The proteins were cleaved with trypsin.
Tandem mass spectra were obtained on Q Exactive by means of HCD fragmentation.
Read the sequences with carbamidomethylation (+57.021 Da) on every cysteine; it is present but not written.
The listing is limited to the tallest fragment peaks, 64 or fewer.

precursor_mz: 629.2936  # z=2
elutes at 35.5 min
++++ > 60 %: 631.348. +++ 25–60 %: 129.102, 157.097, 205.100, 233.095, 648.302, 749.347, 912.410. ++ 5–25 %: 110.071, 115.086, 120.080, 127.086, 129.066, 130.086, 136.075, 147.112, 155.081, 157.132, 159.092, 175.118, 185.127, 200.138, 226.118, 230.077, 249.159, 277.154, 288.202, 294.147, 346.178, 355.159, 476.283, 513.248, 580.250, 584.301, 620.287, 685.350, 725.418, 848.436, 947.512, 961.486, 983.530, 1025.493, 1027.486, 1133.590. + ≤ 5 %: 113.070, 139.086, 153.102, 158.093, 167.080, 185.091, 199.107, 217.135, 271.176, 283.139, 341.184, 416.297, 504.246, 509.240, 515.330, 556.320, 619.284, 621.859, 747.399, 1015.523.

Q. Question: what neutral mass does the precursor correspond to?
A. It is 1256.573 Da, since (m/z − 1.00728) × 2 gives that value.

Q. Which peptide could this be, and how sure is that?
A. TMLYTPQEM[+15.9949]K 0.99

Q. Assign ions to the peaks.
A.
129.102: y1-H2O
130.086: y1-NH3
136.075: Y immonium
147.112: y1
205.100: a2
233.095: b2
294.147: y2
346.178: b3
355.159: int(PQE)
504.246: y8-H2O(2+)
509.240: b4
513.248: y8(2+)
584.301: y5-CH4SO
620.287: p-H2O(2+)
648.302: y5
685.350: y6-CH4SO
749.347: y6
912.410: y7
1025.493: y8

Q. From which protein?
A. RuvB-like 1 (RUVBL1, Q9Y265), residues 363 to 372.